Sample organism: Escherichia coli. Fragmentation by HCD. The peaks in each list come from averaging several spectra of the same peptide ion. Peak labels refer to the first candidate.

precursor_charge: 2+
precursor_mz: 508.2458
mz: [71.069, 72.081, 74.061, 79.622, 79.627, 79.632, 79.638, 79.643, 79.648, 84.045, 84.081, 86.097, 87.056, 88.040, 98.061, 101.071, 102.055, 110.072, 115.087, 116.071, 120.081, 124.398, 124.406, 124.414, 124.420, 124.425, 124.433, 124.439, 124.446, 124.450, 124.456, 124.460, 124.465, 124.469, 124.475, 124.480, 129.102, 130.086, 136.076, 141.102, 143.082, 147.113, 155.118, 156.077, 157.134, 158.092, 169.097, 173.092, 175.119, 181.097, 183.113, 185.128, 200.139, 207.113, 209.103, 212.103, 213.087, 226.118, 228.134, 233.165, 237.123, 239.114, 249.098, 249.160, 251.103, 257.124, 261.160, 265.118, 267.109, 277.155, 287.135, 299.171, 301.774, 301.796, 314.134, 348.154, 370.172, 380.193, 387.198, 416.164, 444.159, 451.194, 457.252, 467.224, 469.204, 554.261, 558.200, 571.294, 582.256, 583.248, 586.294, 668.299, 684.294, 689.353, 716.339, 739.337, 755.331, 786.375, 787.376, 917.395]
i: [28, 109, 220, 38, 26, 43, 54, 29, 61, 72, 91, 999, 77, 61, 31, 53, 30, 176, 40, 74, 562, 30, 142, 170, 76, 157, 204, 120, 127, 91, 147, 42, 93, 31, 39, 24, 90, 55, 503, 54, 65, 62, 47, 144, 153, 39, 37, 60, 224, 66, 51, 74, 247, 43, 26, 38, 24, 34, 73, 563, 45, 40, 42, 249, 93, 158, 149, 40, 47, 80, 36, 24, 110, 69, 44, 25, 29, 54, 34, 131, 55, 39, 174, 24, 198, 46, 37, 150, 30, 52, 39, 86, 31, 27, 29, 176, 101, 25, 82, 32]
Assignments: immonium T at 74.06, immonium L/I at 86.10, immonium N at 87.06, immonium D at 88.04, immonium H at 110.07, immonium F at 120.08, y1 at 156.08, a2 at 233.17, y2-H2O at 239.11, y2 at 257.12, b2 at 261.16, int ATN at 287.14, int PDT at 314.13, y4-H2O at 451.19, y4 at 469.20, y5 at 583.25, y6 at 684.29, y7 at 755.33
Candidate peptides:
- FIATNPDTH	99%
Mods: none
Elemental formula: C45H66N12O15
Intensity explained: 36%
Protein: Ribonucleotide monophosphatase NagD (nagD, P0AF24)
Protein's organism: Escherichia coli
Residues the ladder does not order: F1-I2, P6-D7